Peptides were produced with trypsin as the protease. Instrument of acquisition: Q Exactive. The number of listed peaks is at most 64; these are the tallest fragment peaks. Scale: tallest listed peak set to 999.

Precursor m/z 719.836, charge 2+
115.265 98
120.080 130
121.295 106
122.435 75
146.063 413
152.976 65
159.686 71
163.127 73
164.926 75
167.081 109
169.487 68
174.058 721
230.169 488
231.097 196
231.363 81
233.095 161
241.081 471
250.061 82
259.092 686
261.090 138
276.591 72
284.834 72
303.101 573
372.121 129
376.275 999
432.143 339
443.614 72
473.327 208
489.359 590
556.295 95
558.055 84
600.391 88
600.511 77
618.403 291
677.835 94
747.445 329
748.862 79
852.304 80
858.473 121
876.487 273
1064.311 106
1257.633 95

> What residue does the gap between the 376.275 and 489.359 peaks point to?
Gap: 113.084 | Match: leucine or isoleucine (L/I) | Residue mass: 113.084

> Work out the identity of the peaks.
376.275 -> y1 +K[TMT6plex]; 489.359 -> y2 +L; 618.403 -> y3 +E; 747.445 -> y4 +E; 876.487 -> y5 +E; 174.058 -> b1 +[Acetyl]-M; 303.101 -> b2 +E; 432.143 -> b3 +E; 600.391 -> y3-H2O; 858.473 -> y5-H2O; 146.063 -> a1; 231.097 -> internal EE-CO; 233.095 -> internal EM-CO; 241.081 -> internal EE-H2O; 259.092 -> internal EE; 261.090 -> internal EM; 230.169 -> whole tag

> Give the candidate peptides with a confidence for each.
- [Acetyl]-MEEMEEELK[TMT6plex] - high, 99%

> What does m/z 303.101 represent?
Ion b2 is the peak at m/z 303.101: the first 2 residues (ME), charge 1+.

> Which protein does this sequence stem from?
E3 ubiquitin-protein ligase TRIM9 (TRIM9, Q9C026), residues 1 to 9.

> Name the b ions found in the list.
b1, b2 and b3.

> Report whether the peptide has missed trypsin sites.
It has none.